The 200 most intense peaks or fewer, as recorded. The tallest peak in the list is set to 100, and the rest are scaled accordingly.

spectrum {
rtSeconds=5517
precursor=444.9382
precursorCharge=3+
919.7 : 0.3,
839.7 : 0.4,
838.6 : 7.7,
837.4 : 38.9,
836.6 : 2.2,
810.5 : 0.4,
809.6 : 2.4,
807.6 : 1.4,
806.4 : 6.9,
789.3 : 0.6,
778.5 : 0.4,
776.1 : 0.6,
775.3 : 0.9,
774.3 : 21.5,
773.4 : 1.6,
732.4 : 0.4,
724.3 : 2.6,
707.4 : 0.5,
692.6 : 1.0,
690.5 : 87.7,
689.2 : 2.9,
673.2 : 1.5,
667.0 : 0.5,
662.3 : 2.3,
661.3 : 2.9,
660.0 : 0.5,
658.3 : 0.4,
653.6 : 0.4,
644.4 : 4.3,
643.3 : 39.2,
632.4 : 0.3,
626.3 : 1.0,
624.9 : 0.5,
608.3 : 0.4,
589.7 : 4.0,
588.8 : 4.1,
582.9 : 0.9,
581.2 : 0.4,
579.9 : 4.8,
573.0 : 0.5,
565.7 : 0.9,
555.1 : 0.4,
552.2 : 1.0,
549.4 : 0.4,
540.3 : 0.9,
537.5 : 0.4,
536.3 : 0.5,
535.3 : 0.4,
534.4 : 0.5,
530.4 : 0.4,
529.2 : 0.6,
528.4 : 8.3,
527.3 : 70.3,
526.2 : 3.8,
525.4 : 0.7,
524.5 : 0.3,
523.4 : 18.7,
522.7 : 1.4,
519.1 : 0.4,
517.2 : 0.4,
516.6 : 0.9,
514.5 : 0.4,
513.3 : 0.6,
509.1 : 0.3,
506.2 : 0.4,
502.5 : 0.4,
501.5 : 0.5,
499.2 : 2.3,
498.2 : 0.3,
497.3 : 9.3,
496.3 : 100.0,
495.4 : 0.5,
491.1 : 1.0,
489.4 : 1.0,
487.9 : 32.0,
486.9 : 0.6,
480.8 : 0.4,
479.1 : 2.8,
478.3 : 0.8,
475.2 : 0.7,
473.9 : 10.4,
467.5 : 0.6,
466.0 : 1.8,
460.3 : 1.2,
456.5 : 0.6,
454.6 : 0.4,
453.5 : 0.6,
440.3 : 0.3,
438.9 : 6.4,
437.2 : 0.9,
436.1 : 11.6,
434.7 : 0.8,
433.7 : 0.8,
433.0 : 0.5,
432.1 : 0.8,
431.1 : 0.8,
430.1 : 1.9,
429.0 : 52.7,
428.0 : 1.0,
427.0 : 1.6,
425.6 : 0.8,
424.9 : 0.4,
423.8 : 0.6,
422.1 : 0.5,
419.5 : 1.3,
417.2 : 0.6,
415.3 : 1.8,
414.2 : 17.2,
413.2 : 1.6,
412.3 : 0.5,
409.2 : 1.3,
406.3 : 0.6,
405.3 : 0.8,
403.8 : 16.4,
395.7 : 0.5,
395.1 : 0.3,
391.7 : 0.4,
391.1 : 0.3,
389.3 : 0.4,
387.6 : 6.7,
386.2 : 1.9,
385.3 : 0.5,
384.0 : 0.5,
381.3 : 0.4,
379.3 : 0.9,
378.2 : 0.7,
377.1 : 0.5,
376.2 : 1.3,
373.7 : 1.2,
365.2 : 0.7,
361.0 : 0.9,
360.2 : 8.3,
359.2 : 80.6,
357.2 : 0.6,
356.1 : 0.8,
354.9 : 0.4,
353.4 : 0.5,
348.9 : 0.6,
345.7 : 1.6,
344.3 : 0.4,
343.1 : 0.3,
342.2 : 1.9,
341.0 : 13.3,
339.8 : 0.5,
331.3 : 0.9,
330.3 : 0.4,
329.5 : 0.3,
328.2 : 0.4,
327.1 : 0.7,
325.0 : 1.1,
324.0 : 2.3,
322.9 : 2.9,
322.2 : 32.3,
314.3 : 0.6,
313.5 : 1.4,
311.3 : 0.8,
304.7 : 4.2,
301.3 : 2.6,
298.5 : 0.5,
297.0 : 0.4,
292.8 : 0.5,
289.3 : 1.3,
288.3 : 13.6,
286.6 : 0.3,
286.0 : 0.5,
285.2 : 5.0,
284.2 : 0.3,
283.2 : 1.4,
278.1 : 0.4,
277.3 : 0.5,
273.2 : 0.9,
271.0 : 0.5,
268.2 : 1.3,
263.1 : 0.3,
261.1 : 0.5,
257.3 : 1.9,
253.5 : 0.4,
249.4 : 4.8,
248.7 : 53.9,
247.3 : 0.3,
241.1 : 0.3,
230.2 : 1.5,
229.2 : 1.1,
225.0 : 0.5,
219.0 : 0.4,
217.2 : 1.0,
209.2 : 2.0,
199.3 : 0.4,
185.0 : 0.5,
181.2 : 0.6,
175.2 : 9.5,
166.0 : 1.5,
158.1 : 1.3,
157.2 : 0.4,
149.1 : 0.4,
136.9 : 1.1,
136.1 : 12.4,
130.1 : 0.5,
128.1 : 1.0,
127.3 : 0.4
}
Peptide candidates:
#1 [+229.1629]-ALLYFHAIR - very high
Modified residues: a TMT 6/10/11-plex tag on the N-terminus
Elemental formula: C62[13C]4H102N15[15N]O13
Theoretical neutral mass: 1331.7917 Da
Precursor mass error: +0.8 ppm
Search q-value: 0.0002
Taxon: Paratrimastix pyriformis
Order not fixed by the main ion series: A1-L2
Peak annotations: 175.2: y(1); 288.3: y(2); 359.2: y(3); 496.3: y(4); 248.7: y(4)(2+); 643.3: y(5); 322.2: y(5)(2+); 806.4: y(6); 403.8: y(6)(2+); 414.2: b(2); 527.3: b(3); 690.5: b(4); 837.4: b(5); 487.9: b(6)(2+); 523.4: b(7)(2+); 579.9: b(8)(2+); 438.9: prec-H2O(3+); 136.1: imm(Y); 360.2: y(3) 13C; 415.3: b(2) 13C; 497.3: y(4) 13C; 528.4: b(3) 13C; 644.4: y(5) 13C; 838.6: b(5) 13C

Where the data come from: The sample under study is from Paratrimastix pyriformis. The sample: material: cells; tmt channels: differential centrifugation subcellular fractions (LOPIT). Proteins were cut into peptides with trypsin. Which instrument and fragmentation? Orbitrap Fusion and CID. Fragment tolerance: 0.5 m/z.